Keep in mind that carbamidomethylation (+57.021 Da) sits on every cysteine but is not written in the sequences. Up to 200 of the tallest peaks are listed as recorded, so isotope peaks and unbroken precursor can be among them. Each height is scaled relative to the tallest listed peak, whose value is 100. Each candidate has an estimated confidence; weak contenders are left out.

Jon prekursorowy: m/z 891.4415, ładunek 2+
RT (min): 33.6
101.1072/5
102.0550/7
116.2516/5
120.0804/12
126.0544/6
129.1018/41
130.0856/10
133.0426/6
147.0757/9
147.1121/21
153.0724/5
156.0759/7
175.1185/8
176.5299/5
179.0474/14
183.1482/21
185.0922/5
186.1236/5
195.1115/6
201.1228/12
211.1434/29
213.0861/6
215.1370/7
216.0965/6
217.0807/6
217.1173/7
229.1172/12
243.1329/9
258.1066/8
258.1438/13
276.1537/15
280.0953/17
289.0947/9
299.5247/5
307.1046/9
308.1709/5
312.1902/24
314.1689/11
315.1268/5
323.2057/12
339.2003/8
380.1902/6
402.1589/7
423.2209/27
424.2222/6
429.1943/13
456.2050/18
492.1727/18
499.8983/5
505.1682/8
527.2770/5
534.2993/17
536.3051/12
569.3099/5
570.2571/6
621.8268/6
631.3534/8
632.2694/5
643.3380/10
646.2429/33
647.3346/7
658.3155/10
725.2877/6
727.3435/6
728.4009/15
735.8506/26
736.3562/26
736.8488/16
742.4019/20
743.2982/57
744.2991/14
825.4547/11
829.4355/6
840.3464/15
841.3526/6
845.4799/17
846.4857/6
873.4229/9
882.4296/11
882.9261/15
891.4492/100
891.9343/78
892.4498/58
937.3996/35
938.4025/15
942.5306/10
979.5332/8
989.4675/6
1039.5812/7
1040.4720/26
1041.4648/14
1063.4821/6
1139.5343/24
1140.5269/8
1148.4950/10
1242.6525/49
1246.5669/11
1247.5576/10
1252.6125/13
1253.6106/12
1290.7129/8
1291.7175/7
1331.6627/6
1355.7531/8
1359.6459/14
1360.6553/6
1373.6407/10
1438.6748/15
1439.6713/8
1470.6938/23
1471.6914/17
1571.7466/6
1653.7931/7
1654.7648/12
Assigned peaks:
- 147.1121: y1 +K
- 276.1537: y2 +E
- 423.2209: y3 +F
- 536.3051: y4 +I
- 1040.4720: y8
- 1139.5343: y9 +V
- 1252.6125: y10 +I
- 1438.6748: y12 +GE
- 643.3380: b6
- 742.4019: b7 +V
- 829.4355: b8 +S
- 989.4675: b9 +C
- 1246.5669: b11 +QE
- 1359.6459: b12 +I
- 129.1018: y1-H2O
- 130.0856: y1-NH3
- 258.1438: y2-H2O
- 647.3346: y5-H2O
- 101.1072: a1
- 1331.6627: a12
- 882.4296: parent-H2O++
- 882.9261: parent-NH3++
- 315.1268: int(QGE)
- 402.1589: int(SQGE)
- 505.1682: int(SCQE)
- 102.0550: Imm-E
- 120.0804: Imm-F
- 133.0426: Imm-C(cam)
- 424.2222: y3 isotope
- 1253.6106: y10 isotope
- 1360.6553: b12 isotope
- 1439.6713: y12 isotope
Peptide candidates: {"KSQGEIVSCQEIFEK": 0.99}
Modified residues: only the fixed ones
Theoretical neutral mass: 1780.8666 Da
Precursor error: +1.1 ppm
Bond coverage: 10 of 14
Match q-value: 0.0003
Measured neutral mass: 1780.868 Da
Residues the ladder does not order: K1-Q3, G4-E5, Q10-E11

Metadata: The biological source of the sample is Actinia fragacea. Conditions of this sample: extract: SDT buffer protein extract, trypsin digest. Cleaved with trypsin. Note that the instrument was Q Exactive HF.